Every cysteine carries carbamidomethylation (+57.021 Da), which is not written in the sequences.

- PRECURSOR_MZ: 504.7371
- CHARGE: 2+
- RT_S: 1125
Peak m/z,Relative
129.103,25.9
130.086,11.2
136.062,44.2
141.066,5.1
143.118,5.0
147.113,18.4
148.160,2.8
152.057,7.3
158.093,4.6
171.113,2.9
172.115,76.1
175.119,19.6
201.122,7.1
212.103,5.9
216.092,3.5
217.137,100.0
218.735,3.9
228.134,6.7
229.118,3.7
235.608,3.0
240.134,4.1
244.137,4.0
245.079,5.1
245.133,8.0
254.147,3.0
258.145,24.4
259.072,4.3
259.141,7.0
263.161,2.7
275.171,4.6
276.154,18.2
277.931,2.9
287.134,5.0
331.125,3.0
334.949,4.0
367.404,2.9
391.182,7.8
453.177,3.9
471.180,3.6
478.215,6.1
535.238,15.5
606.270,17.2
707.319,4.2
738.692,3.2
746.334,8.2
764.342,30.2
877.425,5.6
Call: MIGTAGSDEK
Probability: 99%
Other possibilities: none found
PTMs: none | Formula: C40H69N11O17S | Precursor error: +0.3 ppm | Explained intensity: 56% | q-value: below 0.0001 | Organism: Proteus mirabilis | Observed mass: 1007.460 Da | Order not fixed by the main ion series: none
Fragment annotation: 217.14 (a(2)), 764.34 (y(8)), 129.10 (y(1)-H2O), 258.15 (y(2)-H2O), 147.11 (y(1)), 276.15 (y(2)), 606.27 (y(6)), 535.24 (y(5)), 130.09 (y(1)-NH3), 746.33 (y(8)-H2O), 245.13 (b(2)), 391.18 (y(3)), 478.22 (y(4)), 877.43 (y(9)), 143.12 (IG-CO internal), 287.13 (GTAG internal), 707.32 (y(7)), 331.13 (AGSD internal), 171.11 (IG internal)

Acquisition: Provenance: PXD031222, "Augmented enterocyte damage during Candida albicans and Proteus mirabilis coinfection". Species listed for the study: Candida albicans and Proteus mirabilis HI4320. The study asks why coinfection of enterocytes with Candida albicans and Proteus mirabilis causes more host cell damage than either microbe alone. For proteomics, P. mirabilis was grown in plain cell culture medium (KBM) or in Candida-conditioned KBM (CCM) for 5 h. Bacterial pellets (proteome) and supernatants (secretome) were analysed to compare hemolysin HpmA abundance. Sample details: strain: HI4320; medium: KBM cell culture medium; treatment: none (unconditioned medium); time: 5 h. The enzyme used for digestion was trypsin. Instrument for these spectra: Q Exactive HF.